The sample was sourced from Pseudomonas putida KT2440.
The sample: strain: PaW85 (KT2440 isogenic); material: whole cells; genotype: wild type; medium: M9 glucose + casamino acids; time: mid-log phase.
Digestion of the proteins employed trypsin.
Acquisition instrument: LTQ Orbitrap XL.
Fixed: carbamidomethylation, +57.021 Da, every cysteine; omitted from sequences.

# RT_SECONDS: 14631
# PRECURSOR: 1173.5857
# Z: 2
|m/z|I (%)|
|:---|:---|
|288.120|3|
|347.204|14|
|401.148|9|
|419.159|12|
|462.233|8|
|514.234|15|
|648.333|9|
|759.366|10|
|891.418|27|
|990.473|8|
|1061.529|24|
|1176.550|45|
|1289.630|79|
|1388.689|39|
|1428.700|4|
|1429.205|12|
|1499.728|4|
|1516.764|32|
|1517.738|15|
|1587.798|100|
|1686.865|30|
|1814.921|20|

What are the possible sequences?
* GMETIQVAQVIDAVNESVDATR [99%]

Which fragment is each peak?
347.204 → y(3)
462.233 → y(4)
648.333 → y(6)
891.418 → y(8)
990.473 → y(9)
1061.529 → y(10)
1176.550 → y(11)
1289.630 → y(12)
1388.689 → y(13)
1516.764 → y(14)
1587.798 → y(15)
1686.865 → y(16)
1814.921 → y(17)
419.159 → b(4)
759.366 → b(7)
1499.728 → y(14)-17
401.148 → b(4)-18
514.234 → b(5)-18
288.120 → internal DAT

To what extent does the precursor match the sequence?
Error in ppm: +1.5 (calculated m/z 1173.5839).

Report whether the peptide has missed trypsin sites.
None present.

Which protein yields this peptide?
DNA-binding transcriptional dual regulator 2Fe-2S cluster IscR (iscR, Q88PK9), residues 70 to 91.

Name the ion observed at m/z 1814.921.
m/z 1814.921 is y(17): the last 17 residues (QVAQVIDAVNESVDATR), charge 1+.